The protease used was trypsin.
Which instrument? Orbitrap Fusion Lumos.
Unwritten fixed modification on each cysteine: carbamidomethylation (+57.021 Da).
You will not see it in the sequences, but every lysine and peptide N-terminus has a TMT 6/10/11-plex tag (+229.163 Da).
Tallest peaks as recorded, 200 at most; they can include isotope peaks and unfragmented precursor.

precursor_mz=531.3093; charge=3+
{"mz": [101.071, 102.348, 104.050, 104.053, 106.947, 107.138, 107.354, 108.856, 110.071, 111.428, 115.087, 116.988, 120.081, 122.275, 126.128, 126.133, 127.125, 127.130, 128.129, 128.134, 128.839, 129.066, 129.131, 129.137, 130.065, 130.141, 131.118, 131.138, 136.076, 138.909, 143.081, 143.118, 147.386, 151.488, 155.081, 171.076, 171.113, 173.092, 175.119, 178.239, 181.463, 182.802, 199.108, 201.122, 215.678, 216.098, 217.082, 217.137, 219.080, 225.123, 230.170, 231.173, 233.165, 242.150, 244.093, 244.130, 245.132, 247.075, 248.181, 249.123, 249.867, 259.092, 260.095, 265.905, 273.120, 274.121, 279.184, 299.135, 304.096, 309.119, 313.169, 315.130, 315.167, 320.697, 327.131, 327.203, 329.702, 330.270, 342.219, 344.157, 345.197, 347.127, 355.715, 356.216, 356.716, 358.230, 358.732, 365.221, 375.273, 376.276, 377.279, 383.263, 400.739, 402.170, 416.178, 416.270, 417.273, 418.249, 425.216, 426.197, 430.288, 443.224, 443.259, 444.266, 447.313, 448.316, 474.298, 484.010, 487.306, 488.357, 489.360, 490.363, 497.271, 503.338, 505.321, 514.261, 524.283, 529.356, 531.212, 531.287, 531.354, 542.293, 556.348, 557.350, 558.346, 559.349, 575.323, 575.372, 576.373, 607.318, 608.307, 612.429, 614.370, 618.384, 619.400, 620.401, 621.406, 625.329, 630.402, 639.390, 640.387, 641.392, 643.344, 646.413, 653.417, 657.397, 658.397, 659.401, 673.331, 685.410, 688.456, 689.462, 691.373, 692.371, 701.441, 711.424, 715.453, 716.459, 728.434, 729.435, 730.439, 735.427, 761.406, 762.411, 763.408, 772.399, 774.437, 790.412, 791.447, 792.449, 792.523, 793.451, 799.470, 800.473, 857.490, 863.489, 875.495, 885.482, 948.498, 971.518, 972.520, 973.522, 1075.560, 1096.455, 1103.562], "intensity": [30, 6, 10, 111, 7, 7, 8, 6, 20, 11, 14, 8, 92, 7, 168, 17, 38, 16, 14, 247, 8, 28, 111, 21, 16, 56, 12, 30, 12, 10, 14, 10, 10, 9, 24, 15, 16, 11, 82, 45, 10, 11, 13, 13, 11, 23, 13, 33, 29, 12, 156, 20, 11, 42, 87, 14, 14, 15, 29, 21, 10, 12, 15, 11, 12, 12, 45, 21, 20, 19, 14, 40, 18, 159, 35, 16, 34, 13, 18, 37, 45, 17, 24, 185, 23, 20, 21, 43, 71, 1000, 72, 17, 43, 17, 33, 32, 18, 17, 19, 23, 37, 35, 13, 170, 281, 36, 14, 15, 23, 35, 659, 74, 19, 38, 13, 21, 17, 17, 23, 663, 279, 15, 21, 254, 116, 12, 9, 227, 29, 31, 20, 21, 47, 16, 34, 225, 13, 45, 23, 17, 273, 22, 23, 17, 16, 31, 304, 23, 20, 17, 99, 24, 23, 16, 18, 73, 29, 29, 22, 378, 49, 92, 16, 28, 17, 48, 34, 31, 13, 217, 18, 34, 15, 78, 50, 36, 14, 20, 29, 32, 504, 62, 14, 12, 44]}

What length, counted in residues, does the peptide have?
Residue count: 11.

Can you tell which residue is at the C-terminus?
Lysine (K).

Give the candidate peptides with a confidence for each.
DVITAAGDMLK (very strong, 99%)

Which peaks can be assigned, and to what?
y1 376.276 | y2 489.360 | y3 620.401 | y4 735.427 | y5 792.449 | y6 863.489 | b1 345.197 | b2 444.266 | b3 557.350 | b4 658.397 | b5 729.435 | b6 800.473 | b7 857.490 | b8 972.520 | b9 1103.562 | y5-H2O 774.437 | b4-H2O 640.387 | b5-H2O 711.424 | a2 416.270 | a3 529.356 | a4 630.402 | a5 701.441 | a9 1075.560 | internal-AG-CO 101.071 | internal-AA-CO 115.087 | internal-AG 129.066 | internal-AA 143.081 | internal-TA-H2O 155.081 | internal-TA 173.092 | internal-ML-CO 217.137 | internal-DM-CO 219.080 | internal-AGD 244.093 | internal-TAA 244.130 | internal-ML 245.132 | internal-DM 247.075 | internal-GDM 304.096 | internal-AAGD 315.130 | M immonium 104.053 | intact tag 230.170 | reporter ion 126.128 | reporter ion 126.133 | reporter ion 127.125 | reporter ion 127.130 | reporter ion 128.129 | reporter ion 128.134 | reporter ion 129.131 | reporter ion 129.137 | reporter ion 130.141 | reporter ion 131.138 | intact tag isotope 231.173 | y1 isotope 377.279 | a2 isotope 417.273 | y2 isotope 490.363 | y3 isotope 621.406 | b4-H2O isotope 641.392 | b4 isotope 659.401 | b5 isotope 730.439 | y5 isotope 793.451 | b8 isotope 973.522